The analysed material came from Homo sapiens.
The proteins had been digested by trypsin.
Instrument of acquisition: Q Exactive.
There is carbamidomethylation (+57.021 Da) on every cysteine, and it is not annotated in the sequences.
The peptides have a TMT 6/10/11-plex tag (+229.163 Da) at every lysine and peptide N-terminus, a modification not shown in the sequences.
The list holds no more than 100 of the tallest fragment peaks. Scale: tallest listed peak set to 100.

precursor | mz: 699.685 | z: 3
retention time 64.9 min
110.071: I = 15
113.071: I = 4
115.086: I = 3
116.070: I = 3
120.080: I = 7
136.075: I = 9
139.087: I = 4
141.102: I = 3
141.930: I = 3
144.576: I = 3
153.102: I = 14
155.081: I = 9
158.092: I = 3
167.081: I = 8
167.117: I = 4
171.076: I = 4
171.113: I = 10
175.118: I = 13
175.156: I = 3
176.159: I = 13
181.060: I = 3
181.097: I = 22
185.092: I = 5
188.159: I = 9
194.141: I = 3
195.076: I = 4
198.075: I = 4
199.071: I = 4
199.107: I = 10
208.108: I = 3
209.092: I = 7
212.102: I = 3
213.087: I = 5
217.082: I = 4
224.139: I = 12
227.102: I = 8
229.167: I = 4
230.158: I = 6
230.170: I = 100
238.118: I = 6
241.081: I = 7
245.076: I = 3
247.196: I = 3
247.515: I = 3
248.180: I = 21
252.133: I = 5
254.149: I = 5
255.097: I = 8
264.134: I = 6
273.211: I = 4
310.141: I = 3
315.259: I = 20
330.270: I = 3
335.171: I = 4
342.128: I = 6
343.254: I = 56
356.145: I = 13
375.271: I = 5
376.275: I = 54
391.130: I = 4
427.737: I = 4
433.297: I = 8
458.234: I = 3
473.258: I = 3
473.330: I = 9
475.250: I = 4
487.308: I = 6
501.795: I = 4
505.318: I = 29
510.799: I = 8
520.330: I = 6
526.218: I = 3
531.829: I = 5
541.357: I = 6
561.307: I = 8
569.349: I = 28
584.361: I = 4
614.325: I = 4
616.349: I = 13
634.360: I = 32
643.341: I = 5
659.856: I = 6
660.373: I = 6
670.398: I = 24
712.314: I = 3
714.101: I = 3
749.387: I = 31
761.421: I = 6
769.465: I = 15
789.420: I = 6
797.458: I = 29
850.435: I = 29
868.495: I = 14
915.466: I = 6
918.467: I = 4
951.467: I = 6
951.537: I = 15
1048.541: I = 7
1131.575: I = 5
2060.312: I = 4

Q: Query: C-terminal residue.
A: Lysine [K].

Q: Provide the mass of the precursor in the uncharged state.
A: It comes to 2096.033 Da, via (m/z − 1.00728) × 3.

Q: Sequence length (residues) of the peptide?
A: 14 residues in total.

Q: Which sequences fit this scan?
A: LPEEVAT[Phospho]PTTDEEK
How sure: very strong, 99%

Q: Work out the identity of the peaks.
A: tag ion 230.17 | a1 315.26 | b1 343.25 | internal-PEE 356.15 | y1 376.28 | y2-H2O 487.31 | y2 505.32 | a3 541.36 | b3 569.35 | y3-H2O 616.35 | y3 634.36 | y4 749.39 | a5 769.47 | b5 797.46 | y5 850.44 | b6 868.50 | b7-H3PO4 951.54 | y7 1048.54 | y8-H3PO4 1131.58

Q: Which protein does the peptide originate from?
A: DNA-directed RNA polymerase I subunit RPA1 (POLR1A, O95602), residues 351 to 364.

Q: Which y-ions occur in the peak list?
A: y1, y2, y3, y4, y5 and y7.